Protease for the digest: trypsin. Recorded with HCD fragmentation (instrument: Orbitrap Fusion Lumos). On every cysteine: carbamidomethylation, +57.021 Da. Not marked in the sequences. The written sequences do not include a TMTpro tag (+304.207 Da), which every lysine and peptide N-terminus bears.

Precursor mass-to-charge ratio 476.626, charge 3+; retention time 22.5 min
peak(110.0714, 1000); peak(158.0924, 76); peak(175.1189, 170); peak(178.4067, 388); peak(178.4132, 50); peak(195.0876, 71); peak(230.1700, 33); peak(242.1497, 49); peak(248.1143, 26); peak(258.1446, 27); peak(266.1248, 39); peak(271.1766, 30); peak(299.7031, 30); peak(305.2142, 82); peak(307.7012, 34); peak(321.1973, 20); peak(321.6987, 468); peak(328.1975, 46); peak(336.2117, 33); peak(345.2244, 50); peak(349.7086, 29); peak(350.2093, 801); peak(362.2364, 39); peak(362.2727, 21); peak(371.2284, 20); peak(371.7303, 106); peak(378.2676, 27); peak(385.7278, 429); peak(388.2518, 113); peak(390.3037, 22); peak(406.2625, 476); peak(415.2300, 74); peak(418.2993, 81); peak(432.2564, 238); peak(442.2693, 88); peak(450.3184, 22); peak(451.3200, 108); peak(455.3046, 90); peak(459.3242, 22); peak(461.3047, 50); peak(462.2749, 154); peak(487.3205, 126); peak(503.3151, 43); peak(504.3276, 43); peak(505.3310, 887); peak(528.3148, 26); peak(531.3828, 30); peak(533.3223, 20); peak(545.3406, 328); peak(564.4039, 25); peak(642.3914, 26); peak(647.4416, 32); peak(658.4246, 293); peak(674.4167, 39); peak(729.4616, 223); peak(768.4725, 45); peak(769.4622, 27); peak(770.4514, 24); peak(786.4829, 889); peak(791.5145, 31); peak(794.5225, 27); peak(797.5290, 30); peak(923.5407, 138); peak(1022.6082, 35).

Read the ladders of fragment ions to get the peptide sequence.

Given a precursor m/z of 476.626 and a charge of 3+, the neutral mass equals 1426.856 Da.

The y series goes from the C-terminus, and its starting value is water plus a proton (19.018):
y1 175.1189: +156.1011 = R
y3 345.2244: +170.1055 = maybe A + V, or G + L/I; order not shown
y4 432.2564: +87.0320 = S
y5 545.3406: +113.0842 = L/I
y6 658.4246: +113.0840 = L/I
y7 729.4616: +71.0370 = A
y8 786.4829: +57.0213 = G
y9 923.5407: +137.0578 = H
y10 1022.6082: +99.0675 = V
Taking the last y ion from MH+ leaves 405.26 = T with the terminal +304.21

Take a proton (1.007) as the start and read the b series from the N-terminus:
b1 406.2625: +405.2552 = T with the terminal +304.21
b2 505.3310: +99.0685 = V
b3 642.3914: +137.0604 = H
b? 770.4514: +128.0600 = maybe Q, or A + G; order not shown

What the steps support is TVHGALLS<gap 170.1055>R; they leave the rest open. I and L are not distinguished.

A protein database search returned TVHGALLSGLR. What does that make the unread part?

Gap 170.1055 -> GL (170.106)
Calculated mass 1426.858 Da; observed 1426.856 Da.

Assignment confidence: secure, 99%
Fragment ions: H immonium = 110.07, y1-NH3 = 158.09, y1 = 175.12, internal HG = 195.09, internal GAL = 242.15, internal LSG = 258.14, internal HGA = 266.12, y2-NH3 = 271.18, tag ion = 305.21, b3²⁺ = 321.70, y3-NH3 = 328.20, y3 = 345.22, b4²⁺ = 350.21, internal LLSG = 371.23, a1 = 378.27, b5²⁺ = 385.73, b1 = 406.26, y4-NH3 = 415.23, y4 = 432.26, b6²⁺ = 442.27, y9²⁺ = 462.27, b2-H2O = 487.32, b2 = 505.33, y5-NH3 = 528.31, b8-H2O²⁺ = 533.32, y5 = 545.34, b3 = 642.39, y6 = 658.42, y7 = 729.46, y8-H2O = 768.47, y8-NH3 = 769.46, b5 = 770.45, y8 = 786.48, y9 = 923.54, y10 = 1022.61